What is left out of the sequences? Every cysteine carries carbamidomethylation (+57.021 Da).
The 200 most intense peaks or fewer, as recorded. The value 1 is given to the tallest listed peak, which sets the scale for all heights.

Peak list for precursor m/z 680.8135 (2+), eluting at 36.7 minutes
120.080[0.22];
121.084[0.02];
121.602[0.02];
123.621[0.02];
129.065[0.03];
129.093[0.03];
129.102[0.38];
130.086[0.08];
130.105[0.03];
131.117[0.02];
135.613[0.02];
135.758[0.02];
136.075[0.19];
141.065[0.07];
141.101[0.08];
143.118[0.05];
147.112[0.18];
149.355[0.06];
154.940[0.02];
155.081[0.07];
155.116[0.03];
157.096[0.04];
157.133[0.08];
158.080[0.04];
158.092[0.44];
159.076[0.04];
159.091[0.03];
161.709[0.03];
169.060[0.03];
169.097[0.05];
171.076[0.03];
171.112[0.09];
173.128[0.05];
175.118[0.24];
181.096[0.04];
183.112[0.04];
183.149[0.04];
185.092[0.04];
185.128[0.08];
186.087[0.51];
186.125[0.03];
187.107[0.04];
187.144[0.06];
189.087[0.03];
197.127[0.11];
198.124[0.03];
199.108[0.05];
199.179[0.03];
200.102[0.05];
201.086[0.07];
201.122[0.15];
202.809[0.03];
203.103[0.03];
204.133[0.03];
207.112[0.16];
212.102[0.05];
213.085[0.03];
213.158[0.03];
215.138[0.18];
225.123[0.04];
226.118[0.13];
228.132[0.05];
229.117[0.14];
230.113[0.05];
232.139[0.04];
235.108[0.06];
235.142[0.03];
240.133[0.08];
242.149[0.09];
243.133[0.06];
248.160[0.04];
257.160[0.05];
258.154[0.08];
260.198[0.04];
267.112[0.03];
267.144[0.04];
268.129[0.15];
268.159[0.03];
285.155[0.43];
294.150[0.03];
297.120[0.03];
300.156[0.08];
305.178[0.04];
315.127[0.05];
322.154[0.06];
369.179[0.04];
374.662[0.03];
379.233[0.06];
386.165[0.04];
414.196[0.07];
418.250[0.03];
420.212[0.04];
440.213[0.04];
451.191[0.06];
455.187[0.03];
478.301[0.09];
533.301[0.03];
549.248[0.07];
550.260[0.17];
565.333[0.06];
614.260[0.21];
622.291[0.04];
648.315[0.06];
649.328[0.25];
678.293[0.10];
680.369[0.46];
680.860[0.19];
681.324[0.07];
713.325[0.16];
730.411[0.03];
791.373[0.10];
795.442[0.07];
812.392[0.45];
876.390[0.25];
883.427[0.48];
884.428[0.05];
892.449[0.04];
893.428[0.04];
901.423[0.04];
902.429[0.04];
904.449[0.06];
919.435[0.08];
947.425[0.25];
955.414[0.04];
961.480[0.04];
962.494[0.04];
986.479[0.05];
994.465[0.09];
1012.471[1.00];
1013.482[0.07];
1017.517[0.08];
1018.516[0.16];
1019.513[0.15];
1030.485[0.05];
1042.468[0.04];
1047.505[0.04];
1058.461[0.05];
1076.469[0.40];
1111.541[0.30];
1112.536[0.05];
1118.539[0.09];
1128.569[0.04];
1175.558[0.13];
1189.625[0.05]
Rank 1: NAVEAYVYEM(ox)R (near certain)
Elemental formula: C59H89N15O20S; Precursor error: -0.3 ppm; Intensity explained: 47%; Bonds covered: 9 of 10; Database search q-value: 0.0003; Precursor neutral mass: 1359.612 Da
Identified fragments: Y immonium (136.075) | a2 (158.092) | b2-NH3 (169.060) | y1 (175.118) | b2 (186.087) | a3 (257.160) | y2-CH4SO (258.154) | b3-H2O (267.144) | b3-NH3 (268.129) | b3 (285.155) | internal AVE (300.156) | y2 (322.154) | b4 (414.196) | y3 (451.191) | y4-CH4SO (550.260) | y4 (614.260) | y5-CH4SO (649.328) | y5 (713.325) | y6-CH4SO (812.392) | y6 (876.390) | y7-CH4SO (883.427) | y7-CH4SO isotope (884.428) | y7 (947.425) | y8-CH4SO (1012.471) | y8-CH4SO isotope (1013.482) | y8-H2O (1058.461) | y8 (1076.469) | y9-CH4SO (1111.541) | y9-CH4SO isotope (1112.536)

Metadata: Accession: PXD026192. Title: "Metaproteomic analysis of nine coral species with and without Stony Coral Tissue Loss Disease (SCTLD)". Conditions of this sample: organism: Dichocoenia stokesii; material: coral nubbin (tissue with skeleton). Protease for the digest: trypsin. Tandem mass spectra were obtained on Orbitrap Fusion Lumos.